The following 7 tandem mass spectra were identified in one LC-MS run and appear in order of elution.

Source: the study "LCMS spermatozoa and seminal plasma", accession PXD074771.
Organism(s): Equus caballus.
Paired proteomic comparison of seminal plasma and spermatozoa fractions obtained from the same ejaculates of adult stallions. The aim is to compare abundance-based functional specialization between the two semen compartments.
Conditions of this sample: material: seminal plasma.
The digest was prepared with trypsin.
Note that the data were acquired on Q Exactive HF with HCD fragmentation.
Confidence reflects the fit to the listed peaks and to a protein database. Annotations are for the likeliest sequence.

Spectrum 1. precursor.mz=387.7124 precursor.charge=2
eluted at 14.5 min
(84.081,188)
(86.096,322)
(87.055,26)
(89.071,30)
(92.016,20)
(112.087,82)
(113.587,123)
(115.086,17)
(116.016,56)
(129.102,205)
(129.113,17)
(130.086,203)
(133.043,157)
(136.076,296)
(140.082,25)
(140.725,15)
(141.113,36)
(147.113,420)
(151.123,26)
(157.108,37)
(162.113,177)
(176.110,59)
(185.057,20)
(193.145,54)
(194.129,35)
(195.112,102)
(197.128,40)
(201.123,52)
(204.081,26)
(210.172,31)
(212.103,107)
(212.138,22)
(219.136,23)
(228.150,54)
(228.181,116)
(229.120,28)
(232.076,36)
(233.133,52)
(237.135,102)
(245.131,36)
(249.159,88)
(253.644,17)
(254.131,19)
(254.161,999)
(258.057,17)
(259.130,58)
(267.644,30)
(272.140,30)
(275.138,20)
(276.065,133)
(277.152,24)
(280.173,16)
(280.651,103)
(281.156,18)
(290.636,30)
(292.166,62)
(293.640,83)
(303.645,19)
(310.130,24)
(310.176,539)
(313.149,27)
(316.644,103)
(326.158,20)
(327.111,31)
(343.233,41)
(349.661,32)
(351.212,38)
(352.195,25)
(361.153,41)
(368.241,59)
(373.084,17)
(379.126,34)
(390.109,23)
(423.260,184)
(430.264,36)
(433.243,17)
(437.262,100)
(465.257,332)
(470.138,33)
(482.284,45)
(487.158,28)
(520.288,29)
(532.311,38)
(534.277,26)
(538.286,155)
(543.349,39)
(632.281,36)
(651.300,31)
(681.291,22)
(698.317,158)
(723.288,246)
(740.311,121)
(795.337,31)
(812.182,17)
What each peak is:
- 147.113: y1+ +K
- 343.233: y3+ +PV
- 430.264: y4+ +S
- 543.349: y5+ +I
- 352.195: y6++ +C(cam)
- 232.076: b2+ +AC(cam)
- 129.102: y1-H2O+
- 130.086: y1-NH3+
- 204.081: a2+
- 84.081: imm. K-NH3
- 86.096: imm. L/I
- 133.043: imm. C(cam)
Match: AC(cam)ISPVK (very likely, 90%)
Explained intensity: 21% | Protein match: Secretory leukocyte peptidase inhibitor (SLPI, A0A3Q2HSY2)
Likely also present: RPPNC(cam)DIYK, 3+, precursor 388.19. Ions: b2+ 254.161, y2+ 310.176, b3+ 351.212, y3+ 423.260, b4+ 465.257, y4+ 538.286, y5+ 698.317, b6+ 740.311

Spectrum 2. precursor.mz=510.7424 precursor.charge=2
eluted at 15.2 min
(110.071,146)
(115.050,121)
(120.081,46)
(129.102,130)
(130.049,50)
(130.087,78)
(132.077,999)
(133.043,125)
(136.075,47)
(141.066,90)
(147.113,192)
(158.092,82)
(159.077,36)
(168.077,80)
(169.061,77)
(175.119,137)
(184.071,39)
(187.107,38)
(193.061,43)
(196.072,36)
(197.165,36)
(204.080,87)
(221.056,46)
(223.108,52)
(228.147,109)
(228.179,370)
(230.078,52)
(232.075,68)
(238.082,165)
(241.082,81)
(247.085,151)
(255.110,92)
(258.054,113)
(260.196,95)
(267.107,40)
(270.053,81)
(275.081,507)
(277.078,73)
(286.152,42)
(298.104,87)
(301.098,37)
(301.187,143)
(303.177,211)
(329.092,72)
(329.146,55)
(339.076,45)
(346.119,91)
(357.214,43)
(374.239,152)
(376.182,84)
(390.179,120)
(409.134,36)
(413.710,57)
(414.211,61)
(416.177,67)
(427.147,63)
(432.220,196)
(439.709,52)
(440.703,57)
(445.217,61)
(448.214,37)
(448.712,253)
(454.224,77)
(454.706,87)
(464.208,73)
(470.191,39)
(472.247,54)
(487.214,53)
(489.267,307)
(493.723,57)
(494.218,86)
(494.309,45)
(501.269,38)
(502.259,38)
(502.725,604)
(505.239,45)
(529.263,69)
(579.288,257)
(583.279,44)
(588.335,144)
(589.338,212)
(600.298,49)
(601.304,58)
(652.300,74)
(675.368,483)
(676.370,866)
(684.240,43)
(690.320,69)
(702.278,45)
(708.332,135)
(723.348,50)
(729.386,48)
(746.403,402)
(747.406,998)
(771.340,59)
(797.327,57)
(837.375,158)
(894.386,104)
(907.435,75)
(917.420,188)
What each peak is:
- 147.113: y1+ +K
- 260.196: y2+ +I
- 374.239: y3+ +N
- 489.267: y4+ +D
- 588.335: y5+ +V
- 675.368: y6+ +S
- 746.403: y7+ +A
- 275.081: b2+ +NC(cam)
- 346.119: b3+ +A
- 129.102: y1-H2O+
- 130.087: y1-NH3+
- 357.214: y3-NH3+
- 258.054: b2-NH3+
- 329.092: b3-NH3+
- 247.085: a2+
- 329.146: int(VDN)
- 416.177: int(SVDN)
- 133.043: imm. C(cam)
Match: NC(cam)ASVDNIK (near certain, 99%)
Explained intensity: 24% | Protein match: Prostate and testis expressed 1 (PATE1, F7AWN0)
Likely also present: QGEEFEQR, 2+, precursor 511.73. Ions: y1+ 175.119, y2+ 303.177, y3+ 432.220, y4+ 579.288, y5+ 708.332, y6+ 837.375

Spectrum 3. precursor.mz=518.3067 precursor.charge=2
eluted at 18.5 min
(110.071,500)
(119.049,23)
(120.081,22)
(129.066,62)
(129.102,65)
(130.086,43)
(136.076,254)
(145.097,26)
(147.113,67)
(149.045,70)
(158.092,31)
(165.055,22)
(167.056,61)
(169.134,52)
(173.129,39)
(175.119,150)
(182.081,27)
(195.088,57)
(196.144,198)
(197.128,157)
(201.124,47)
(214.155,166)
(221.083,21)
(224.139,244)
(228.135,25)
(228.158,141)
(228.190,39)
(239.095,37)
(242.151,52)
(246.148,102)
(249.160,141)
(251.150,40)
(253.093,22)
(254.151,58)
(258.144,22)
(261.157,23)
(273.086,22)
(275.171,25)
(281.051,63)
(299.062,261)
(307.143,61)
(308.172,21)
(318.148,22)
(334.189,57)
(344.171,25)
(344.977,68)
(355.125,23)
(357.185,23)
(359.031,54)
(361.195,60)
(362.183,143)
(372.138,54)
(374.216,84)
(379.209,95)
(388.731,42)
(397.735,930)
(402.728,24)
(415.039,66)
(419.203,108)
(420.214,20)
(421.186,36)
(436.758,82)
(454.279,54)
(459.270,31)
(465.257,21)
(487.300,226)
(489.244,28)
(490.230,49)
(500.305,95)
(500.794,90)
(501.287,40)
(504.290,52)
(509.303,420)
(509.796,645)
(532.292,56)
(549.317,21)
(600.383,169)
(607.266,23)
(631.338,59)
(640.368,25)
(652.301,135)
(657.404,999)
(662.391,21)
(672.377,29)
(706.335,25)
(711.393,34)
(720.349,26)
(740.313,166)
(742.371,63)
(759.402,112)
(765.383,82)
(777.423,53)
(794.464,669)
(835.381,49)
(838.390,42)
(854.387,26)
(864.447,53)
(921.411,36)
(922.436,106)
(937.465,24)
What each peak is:
- 175.119: y1+ +R
- 374.216: y3+ +QA
- 487.300: y4+ +L
- 600.383: y5+ +L
- 657.404: y6+ +G
- 794.464: y7+ +H
- 397.735: y7++
- 454.279: y8++ +L
- 242.151: b2+ +QL
- 379.209: b3+ +H
- 549.317: b5+ +GL
- 158.092: y1-NH3+
- 357.185: y3-NH3+
- 224.139: b2-H2O+
- 361.195: b3-H2O+
- 362.183: b3-NH3+
- 419.203: b4-NH3+
- 532.292: b5-NH3+
- 214.155: a2+
- 509.303: p-H2O++
- 509.796: p-NH3++
- 195.088: int(HG)
- 251.150: int(LH)
- 308.172: int(LHG)
- 110.071: imm. H
Match: QLHGLLQAR (near certain, 99%)
Explained intensity: 57% | Protein match: Multiple inositol polyphosphate phosphatase 1 (MINPP1, A0A9L0TIY7)

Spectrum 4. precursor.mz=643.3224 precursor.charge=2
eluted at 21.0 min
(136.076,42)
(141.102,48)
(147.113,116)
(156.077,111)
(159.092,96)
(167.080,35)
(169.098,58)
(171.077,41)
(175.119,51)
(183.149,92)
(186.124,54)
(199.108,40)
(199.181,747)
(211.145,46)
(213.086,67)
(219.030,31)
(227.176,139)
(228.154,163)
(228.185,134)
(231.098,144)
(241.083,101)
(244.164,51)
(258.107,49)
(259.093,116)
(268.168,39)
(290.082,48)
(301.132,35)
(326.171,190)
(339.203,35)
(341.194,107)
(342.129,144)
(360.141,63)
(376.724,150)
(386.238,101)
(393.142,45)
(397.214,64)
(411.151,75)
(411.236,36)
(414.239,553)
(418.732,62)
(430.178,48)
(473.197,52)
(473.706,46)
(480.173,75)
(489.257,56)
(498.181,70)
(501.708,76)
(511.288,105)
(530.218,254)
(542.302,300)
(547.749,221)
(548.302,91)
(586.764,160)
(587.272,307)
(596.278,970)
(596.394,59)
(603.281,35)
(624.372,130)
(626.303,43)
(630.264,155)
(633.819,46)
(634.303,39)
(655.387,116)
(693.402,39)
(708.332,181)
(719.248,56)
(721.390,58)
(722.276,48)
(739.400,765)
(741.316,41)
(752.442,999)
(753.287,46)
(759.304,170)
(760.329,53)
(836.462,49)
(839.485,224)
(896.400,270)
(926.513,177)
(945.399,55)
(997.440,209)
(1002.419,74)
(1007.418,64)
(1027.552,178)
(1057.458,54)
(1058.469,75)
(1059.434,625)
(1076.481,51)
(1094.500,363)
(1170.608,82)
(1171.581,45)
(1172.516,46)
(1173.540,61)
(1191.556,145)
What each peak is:
- 175.119: y1+ +R
- 414.239: y4+ +PAA
- 542.302: y6+ +GA
- 655.387: y7+ +L
- 752.442: y8+ +P
- 376.724: y8++
- 839.485: y9+ +S
- 926.513: y10+ +S
- 1027.552: y11+ +T
- 259.093: b2+ +EE
- 360.141: b3+ +T
- 397.214: y4-NH3+
- 411.236: y9-H2O++
- 241.083: b2-H2O+
- 342.129: b3-H2O+
- 231.098: a2+
- 339.203: int(PLGA)
Match: EETSSPLGAPAAR (near certain, 99%)
Explained intensity: 26% | Protein match: Methylosome protein WDR77 (WDR77, F7A4K0)

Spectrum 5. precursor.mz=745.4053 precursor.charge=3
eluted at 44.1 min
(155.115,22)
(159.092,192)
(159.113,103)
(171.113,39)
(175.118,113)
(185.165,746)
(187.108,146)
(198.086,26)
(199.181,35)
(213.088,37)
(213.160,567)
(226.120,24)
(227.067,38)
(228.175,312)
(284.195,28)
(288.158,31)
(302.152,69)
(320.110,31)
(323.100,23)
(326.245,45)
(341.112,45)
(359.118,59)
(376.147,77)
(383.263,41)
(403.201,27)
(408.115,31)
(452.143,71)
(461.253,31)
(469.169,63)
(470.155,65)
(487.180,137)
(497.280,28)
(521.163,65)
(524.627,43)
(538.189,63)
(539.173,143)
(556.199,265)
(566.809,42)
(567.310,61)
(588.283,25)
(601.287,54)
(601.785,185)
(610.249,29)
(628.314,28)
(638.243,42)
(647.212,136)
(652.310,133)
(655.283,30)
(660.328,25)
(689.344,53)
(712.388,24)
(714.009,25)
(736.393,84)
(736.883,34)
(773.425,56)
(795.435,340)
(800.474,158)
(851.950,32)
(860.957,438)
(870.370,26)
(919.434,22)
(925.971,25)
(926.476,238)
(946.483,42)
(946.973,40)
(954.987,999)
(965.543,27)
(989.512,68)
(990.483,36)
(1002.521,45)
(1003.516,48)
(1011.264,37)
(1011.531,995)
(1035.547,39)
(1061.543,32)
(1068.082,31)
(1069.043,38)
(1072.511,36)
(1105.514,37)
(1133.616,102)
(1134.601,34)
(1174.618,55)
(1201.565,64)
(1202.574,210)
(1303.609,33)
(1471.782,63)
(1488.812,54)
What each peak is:
- 175.118: y1+ +R
- 800.474: y6+
- 1488.812: y12+
- 795.435: y13++ +T
- 860.957: y14++ +M
- 926.476: y15++ +M
- 954.987: y16++ +G
- 1011.531: y17++ +L
- 1068.082: y18++ +I
- 712.388: y18+++
- 213.160: b2+ +VI
- 326.245: b3+ +L
- 383.263: b4+ +G
- 1061.543: y8-NH3+
- 1174.618: y9-NH3+
- 1471.782: y12-NH3+
- 736.393: y12-NH3++
- 851.950: y14-H2O++
- 946.483: y16-NH3++
- 1002.521: y17-H2O++
- 185.165: a2+
- 171.113: int(LG)
- 284.195: int(ILG)
- 302.152: int(LGM)
- 320.110: int(GMM)
Match: VILGMMTPTVLYDVQELRR (near certain, 99%)
Explained intensity: 57% | Protein match: Annexin (ANXA4, F6S9R7)

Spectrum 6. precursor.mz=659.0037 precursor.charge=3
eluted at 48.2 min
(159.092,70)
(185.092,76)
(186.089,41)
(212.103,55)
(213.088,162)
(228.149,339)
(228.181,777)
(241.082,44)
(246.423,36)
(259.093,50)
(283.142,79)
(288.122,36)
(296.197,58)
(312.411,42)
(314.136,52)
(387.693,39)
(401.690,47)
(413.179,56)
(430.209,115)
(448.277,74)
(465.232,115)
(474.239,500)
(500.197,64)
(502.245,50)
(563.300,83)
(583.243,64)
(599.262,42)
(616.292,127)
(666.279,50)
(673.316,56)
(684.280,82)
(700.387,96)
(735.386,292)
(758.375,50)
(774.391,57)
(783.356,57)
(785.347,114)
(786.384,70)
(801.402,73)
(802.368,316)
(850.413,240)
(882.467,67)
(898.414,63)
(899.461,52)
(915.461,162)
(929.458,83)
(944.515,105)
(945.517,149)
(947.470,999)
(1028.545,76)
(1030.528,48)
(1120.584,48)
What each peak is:
- 448.277: y4+
- 563.300: y5+ +D
- 735.386: y7+ +TA
- 850.413: y8+ +D
- 947.470: y9+ +P
- 474.239: y9++
- 882.467: y15++
- 212.103: b2+ +NP
- 283.142: b3+ +A
- 430.209: b4+ +F
- 616.292: b5+ +W
- 802.368: b6+ +W
- 915.461: b7+ +L
- 1028.545: b8+ +I
- 929.458: y9-H2O+
- 465.232: y9-H2O++
- 413.179: b4-NH3+
- 599.262: b5-NH3+
- 785.347: b6-NH3+
- 898.414: b7-NH3+
- 185.092: int(PD-CO)
- 213.088: int(PD)
- 288.122: int(DTA)
- 314.136: int(PDT)
- 500.197: int(PDTAD)
- 502.245: int(PAFW)
- 159.092: imm. W
Match: NPAFWWLIPDTADTTVK (near certain, 99%)
Explained intensity: 62% | Protein match: Deoxyribonuclease-1 (DNASE1, Q4AEE3)

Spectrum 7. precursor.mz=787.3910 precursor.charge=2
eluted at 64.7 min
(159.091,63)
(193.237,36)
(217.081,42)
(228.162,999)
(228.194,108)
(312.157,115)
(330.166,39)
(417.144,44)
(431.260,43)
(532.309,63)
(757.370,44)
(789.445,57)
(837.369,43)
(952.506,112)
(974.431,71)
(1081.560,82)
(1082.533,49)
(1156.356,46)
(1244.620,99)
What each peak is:
- 431.260: y4+
- 532.309: y5+ +T
- 789.445: y8+ +SAV
- 952.506: y9+ +Y
- 1081.560: y10+ +E
- 1244.620: y11+ +Y
- 217.081: b2+ +DT
- 330.166: b3+ +I
- 312.157: b3-H2O+
Match: DTIYEYSAVTLNGK (near certain, 99%)
Explained intensity: 30%